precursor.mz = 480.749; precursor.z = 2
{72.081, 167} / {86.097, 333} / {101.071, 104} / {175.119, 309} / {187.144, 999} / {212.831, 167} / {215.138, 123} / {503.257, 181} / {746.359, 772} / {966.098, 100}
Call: TLGWNVDR (confidence 90%)
Cleavages seen: 3 of 7 | Order not shown by the fragments: T1-L2, G3-W4, N5-D7
Peak annotations:
* 72.081 = immonium V
* 86.097 = immonium L/I
* 175.119 = y1
* 187.144 = a2
* 215.138 = b2
* 503.257 = y4
* 746.359 = y6

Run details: Source species: Microbacterium sp. Conditions of this sample: strain: Viu2A. The protease used was trypsin. Spectra from Q Exactive HF.